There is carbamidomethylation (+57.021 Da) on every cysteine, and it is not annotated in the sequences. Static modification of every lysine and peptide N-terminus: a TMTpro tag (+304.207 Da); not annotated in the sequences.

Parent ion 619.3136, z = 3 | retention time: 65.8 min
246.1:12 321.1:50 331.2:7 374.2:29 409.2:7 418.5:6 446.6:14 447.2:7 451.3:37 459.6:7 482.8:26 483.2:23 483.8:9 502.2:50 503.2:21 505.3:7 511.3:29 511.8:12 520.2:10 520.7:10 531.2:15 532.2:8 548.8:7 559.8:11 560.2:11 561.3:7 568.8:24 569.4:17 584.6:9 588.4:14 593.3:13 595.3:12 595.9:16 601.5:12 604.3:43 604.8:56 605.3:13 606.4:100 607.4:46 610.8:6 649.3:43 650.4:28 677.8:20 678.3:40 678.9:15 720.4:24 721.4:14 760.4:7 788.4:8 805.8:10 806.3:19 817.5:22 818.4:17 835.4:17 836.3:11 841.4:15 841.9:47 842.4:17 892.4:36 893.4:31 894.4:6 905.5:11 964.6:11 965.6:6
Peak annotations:
ion	m/z
y2 +AR	246.1
y3 +Q	374.2
y4 +Q	502.2
y5 +F	649.3
y6 +A	720.4
y7 +D	835.4
y7++	418.5
y8 +G	892.4
y8++	446.6
y9++ +F	520.7
y10++ +G	548.8
b2 +EA	505.3
b3 +T	606.4
b5 +PG	760.4
b6 +G	817.5
b7 +F	964.6
b7++	482.8
b10++ +GDA	604.8
b11++ +F	678.3
b13++ +QQ	805.8
b14++ +A	841.9
b9-H2O++	559.8
b10-H2O++	595.3
b8++ or y9-H2O++	511.3
y4 M+1	503.2
b3 M+1	607.4
y6 M+1	721.4
y7 M+1	836.3
b7 M+1	965.6
Peptide: EATPGGFGDAFQQAR (confidence 0.99)
PTMs: only the fixed ones; Elemental formula: C75[13C]7H123N21[15N]2O26; Precursor error: +0.2 ppm; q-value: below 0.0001; Protein's organism: Streptomyces formicae; Precursor neutral mass: 1854.919 Da; Stretches of unproven order: E1-A2, P4-G5

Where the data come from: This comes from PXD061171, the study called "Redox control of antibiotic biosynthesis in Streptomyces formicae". The biological material was derived from Streptomyces formicae. Experimental condition: material: whole-cell biomass; medium: SFM agar; time: 5 days growth. Digested with trypsin. The fragmentation method was CID, and the measurements were made on Orbitrap Eclipse. Fragment tolerance: 0.5 m/z.